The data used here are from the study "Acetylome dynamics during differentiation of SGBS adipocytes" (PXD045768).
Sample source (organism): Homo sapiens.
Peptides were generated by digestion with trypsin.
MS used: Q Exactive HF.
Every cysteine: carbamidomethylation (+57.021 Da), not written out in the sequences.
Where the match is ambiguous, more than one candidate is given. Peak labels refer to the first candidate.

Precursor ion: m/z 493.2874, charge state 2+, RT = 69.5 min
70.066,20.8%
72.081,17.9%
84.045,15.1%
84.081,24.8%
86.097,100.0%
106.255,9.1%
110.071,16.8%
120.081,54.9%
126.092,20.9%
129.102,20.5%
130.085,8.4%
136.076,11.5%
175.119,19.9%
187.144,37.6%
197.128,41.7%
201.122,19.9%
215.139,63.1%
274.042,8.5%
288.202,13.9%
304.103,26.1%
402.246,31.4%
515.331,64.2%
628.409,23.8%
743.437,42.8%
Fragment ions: 175.119 is y1 +R | 288.202 is y2 +I | 402.246 is y3 +N | 515.331 is y4 +L | 628.409 is y5 +L | 743.437 is y6 +D | 215.139 is a2 | 84.045 is imm. E-H2O | 86.097 is imm. L/I
Sequences that fit: {"EIDLLNIR": "99%"}
PTMs: none
Calculated monoisotopic mass: 984.5604 Da
Precursor error: -0.2 ppm
Share of listed intensity explained: 52%
Protein: Annexin A6 (ANXA6, P08133)
Position in protein: 631-638
Species: Homo sapiens
Measured neutral mass: 984.560 Da
Residues the ladder does not order: E1-I2